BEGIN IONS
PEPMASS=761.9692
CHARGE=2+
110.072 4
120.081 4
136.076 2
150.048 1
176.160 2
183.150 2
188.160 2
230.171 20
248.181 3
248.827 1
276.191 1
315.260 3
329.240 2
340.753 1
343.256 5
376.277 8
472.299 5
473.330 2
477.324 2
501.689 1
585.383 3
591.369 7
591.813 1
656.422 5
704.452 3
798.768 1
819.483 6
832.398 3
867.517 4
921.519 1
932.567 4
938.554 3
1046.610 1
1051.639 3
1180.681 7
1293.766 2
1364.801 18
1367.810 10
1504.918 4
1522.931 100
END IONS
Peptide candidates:
1. (tmt)-IELAYINTK(tmt) 99%
PTMs: a TMT 6/10/11-plex tag on the N-terminus and a TMT 6/10/11-plex tag on K9; Precursor mass error: +4.3 ppm; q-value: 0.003; Source protein: Dynamin-1-like protein (Dnm1l, Q8K1M6); Protein positions: 489-497; Organism: Mus musculus; Neutral mass: 1521.924 Da; Peptide ends: one end was not made by the enzyme
Peak annotations: y1 (376.277) | y2 (477.324) | y3 (591.369) | y4 (704.452) | y5 (867.517) | y6 (938.554) | y7 (1051.639) | y8 (1180.681) | b1 (343.256) | b2 (472.299) | b3 (585.383) | b4 (656.422) | b5 (819.483) | b6 (932.567) | b7 (1046.610) | y6-17 (921.519) | a1 (315.260) | p (1522.931) | immonium Y (136.076) | tag ion (230.171)

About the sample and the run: The sample comes from Mus musculus. The sample: strain: C57BL/6J background; material: liver; tmt channels: wild type and ob/ob mouse livers. Proteolysis: trypsin. The measurements were made on Orbitrap Fusion Lumos. Where isotope peaks gave a fragment's charge, it was converted to its singly charged m/z.